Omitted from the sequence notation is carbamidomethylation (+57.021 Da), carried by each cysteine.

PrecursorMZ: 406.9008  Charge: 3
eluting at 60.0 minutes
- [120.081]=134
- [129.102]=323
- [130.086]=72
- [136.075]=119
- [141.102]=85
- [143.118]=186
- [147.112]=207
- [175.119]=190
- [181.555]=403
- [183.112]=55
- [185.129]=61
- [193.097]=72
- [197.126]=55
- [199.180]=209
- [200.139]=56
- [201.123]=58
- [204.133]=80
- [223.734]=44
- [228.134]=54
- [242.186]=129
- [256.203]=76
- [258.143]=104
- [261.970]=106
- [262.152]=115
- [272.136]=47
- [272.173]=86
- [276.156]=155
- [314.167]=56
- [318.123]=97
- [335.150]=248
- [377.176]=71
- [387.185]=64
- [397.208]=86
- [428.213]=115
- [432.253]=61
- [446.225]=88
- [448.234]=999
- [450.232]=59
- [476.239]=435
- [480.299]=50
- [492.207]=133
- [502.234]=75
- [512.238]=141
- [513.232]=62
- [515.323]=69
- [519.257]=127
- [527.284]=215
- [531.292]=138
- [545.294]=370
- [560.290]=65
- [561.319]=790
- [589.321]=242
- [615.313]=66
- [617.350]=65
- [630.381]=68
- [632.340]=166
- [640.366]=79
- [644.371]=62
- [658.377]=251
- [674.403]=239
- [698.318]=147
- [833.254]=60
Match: KTDTVIILCR, 99%
Chemical formula: C52H95N15O16S; Theoretical neutral mass: 1217.6802 Da; Precursor error: +0.3 ppm; Matched intensity: 40%; Bonds covered: 6 of 9; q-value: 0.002; Protein's organism: Mus musculus; Measured neutral mass: 1217.681 Da; Peptide ends: one end was not made by the enzyme
Peak identities: 175.12 y1 | 335.15 y2 | 448.23 y3 | 561.32 y4 | 674.40 y5 | 446.23 b4 | 545.29 b5 | 658.38 b6 | 318.12 y2-NH3 | 428.21 b4-H2O | 527.28 b5-H2O | 640.37 b6-H2O | 630.38 a6

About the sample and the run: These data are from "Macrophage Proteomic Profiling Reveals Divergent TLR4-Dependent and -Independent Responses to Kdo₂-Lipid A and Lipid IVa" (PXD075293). The sample comes from Mus musculus. The sample: strain: immortalized bone-marrow-derived macrophages (iBMDM); material: cells; genotype: wild type; treatment: Pam3CSK4 priming then transfected Kdo2-lipid A (double stimulation); time: 6 h priming then 24 h transfection. The digesting enzyme was trypsin. The instrument in this experiment was LTQ Orbitrap Elite; ions were fragmented by HCD.